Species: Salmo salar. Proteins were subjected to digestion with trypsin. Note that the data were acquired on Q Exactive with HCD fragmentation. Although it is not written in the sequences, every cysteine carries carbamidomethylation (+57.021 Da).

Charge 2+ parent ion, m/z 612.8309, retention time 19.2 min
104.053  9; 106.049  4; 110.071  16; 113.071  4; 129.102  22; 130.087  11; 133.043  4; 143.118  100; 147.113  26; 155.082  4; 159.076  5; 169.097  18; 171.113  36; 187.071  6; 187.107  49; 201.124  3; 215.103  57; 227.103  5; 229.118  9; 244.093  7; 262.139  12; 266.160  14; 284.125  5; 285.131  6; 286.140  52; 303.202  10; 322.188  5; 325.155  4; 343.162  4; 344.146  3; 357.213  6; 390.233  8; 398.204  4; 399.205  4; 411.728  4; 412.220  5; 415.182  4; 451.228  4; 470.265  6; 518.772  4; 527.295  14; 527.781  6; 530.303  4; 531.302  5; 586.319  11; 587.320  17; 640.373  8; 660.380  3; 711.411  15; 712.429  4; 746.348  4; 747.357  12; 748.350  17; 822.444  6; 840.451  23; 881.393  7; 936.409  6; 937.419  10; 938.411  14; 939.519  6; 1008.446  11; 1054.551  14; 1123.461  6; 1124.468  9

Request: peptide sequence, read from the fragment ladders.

Taking the precursor at m/z 612.8309 with its charge of 2+, we get a neutral mass of 1223.647 Da.

Stepping through the y ions from the C-terminus, beginning from water plus a proton (19.018):
y1 147.113: +128.095 = K
y2 262.139: +115.026 = D
y3 390.233: +128.094 = K
y4 527.295: +137.062 = H
y5 640.373: +113.078 = L/I
y6 711.411: +71.038 = A
y7 840.451: +129.040 = E
y8 939.519: +99.068 = V
y9 1054.551: +115.032 = D
From the last y ion up to MH+: 170.10 = a gap that could be A + V, or G + L/I

b series, reading in from the N-terminus, initial value a proton (1.007):
b2 171.113: +170.106 = a gap that could be A + V, or G + L/I
b3 286.140: +115.027 = D

Putting the steps together: <gap 170.106>DVEALHKDK. This is not a full sequence. Read L as L or I.

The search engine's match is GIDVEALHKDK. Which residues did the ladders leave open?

Gap 170.106 -> GI (170.106)
The whole peptide comes to 1223.651 Da, against 1223.647 measured.

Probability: 99%
Peak annotations:
110.071: imm(H)
129.102: y1-H2O
130.087: y1-NH3
143.118: a2
147.113: y1
171.113: b2
187.107: int(DV-CO)
201.124: int(ID-CO)
215.103: int(DV)
229.118: int(ID)
262.139: y2
266.160: int(HK)
286.140: b3
322.188: int(ALH)
344.146: int(DVE)
390.233: y3
411.728: y7-H2O(2+)
412.220: y7-NH3(2+)
415.182: int(DVEA)
451.228: int(EALH)
470.265: y8(2+)
518.772: y9-H2O(2+)
527.295: y4
527.781: y9(2+)
640.373: y5
711.411: y6
822.444: y7-H2O
840.451: y7
939.519: y8
1054.551: y9